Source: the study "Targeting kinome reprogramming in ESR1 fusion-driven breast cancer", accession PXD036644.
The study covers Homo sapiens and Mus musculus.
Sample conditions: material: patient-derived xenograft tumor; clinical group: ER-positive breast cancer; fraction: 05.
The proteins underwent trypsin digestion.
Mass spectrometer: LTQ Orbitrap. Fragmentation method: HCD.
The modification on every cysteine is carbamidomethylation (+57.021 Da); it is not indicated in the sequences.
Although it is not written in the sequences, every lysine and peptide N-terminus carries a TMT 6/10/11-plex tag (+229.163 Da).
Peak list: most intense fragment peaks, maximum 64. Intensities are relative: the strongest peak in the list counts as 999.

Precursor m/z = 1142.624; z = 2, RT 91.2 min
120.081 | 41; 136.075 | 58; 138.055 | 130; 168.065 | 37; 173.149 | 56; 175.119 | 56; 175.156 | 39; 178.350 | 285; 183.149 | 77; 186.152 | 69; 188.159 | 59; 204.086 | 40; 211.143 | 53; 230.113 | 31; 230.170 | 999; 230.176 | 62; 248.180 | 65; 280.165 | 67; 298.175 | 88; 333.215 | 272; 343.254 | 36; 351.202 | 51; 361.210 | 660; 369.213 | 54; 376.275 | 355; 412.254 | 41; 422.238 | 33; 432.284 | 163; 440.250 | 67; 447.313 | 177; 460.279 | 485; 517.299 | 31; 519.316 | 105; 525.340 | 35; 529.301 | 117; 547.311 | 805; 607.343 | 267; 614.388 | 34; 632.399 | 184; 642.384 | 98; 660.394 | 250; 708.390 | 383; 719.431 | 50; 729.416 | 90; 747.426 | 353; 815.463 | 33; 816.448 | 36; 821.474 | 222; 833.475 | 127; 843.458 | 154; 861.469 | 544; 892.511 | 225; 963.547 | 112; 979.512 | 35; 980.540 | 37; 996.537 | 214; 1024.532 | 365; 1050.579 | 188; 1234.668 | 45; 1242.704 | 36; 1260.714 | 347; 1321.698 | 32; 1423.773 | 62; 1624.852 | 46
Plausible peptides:
  MVSISNYPLSAALTCAK: very strong
Modified residues: only the fixed ones
Share of listed intensity explained: 87%
Observed mass: 2283.233 Da
Order taken from the database: P8-L9
Interpreted peaks: 376.275 is y(1), 447.313 is y(2), 607.343 is y(3), 708.390 is y(4), 821.474 is y(5), 892.511 is y(6), 963.547 is y(7), 1050.579 is y(8), 1260.714 is y(10), 1423.773 is y(11), 1624.852 is y(13), 361.210 is b(1), 460.279 is b(2), 547.311 is b(3), 660.394 is b(4), 747.426 is b(5), 861.469 is b(6), 1024.532 is b(7), 1234.668 is b(9), 1321.698 is b(10), 1242.704 is y(10)-H2O, 529.301 is b(3)-H2O, 642.384 is b(4)-H2O, 729.416 is b(5)-H2O, 843.458 is b(6)-H2O, 333.215 is a(1), 432.284 is a(2), 519.316 is a(3), 632.399 is a(4), 719.431 is a(5), 833.475 is a(6), 996.537 is a(7), 183.149 is internal-PL-CO, 211.143 is internal-PL, 230.113 is internal-SAA, 280.165 is internal-PLS-H2O, 298.175 is internal-PLS, 369.213 is internal-PLSA, 440.250 is internal-PLSAA, 136.075 is immonium Y, 230.170 is whole tag